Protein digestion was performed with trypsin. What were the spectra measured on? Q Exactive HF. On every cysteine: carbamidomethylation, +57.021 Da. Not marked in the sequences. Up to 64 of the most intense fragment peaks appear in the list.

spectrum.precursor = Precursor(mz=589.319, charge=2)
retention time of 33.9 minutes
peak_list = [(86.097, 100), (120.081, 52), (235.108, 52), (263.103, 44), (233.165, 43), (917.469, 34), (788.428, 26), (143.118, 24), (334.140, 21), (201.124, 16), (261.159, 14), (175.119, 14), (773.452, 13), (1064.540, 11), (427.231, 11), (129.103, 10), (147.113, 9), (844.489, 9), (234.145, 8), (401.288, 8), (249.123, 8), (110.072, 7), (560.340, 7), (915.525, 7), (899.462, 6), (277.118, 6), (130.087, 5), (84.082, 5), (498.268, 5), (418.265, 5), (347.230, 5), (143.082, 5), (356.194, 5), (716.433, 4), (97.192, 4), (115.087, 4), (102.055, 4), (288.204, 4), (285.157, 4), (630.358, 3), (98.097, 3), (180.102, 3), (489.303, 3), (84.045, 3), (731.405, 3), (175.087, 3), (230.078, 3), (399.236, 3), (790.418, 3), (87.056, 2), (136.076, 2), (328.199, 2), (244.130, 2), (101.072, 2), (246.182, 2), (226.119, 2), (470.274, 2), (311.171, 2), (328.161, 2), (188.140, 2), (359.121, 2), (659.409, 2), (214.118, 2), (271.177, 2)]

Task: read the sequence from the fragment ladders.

Precursor: m/z 589.319; charge: 2+; neutral mass: 1176.623 Da.

Reading from the C-terminal end, the y series starts at water plus a proton (19.018):
y1 147.113: +128.095 = K
y2 234.145: +87.032 = S
y3 347.230: +113.085 = L/I
y4 418.265: +71.035 = A
y5 489.303: +71.038 = A
y6 560.340: +71.037 = A
y7 659.409: +99.069 = V
y8 716.433: +57.024 = G
y9 773.452: +57.019 = G
y10 844.489: +71.037 = A
y11 915.525: +71.036 = A
From the last y ion up to MH+: 262.11 = a gap, perhaps D + F

b ladder (N-terminus first), start = proton (1.007):
b2 263.103: +262.096 = a gap, perhaps D + F, or M + M
b3 334.140: +71.037 = A

So far the sequence reads [262.096 Da]AAGGVAAALSK, with masses in place of the unread parts. Read L as L or I.

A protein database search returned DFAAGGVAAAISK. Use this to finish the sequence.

- DF: calculated 262.095, observed 262.096
The peptide's calculated mass is 1176.614 Da.

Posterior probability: 99%
Peaks accounted for:
m/z 84.082: immonium K-17
m/z 86.097: immonium L/I
m/z 115.087: int AA-28
m/z 120.081: immonium F
m/z 129.103: y1-18
m/z 130.087: y1-17
m/z 143.082: int AA
m/z 147.113: y1
m/z 201.124: int IS
m/z 214.118: int GGV
m/z 234.145: y2
m/z 235.108: a2
m/z 263.103: b2
m/z 285.157: int AGGV
m/z 334.140: b3
m/z 347.230: y3
m/z 418.265: y4
m/z 489.303: y5
m/z 560.340: y6
m/z 659.409: y7
m/z 716.433: y8
m/z 773.452: y9
m/z 844.489: y10
m/z 915.525: y11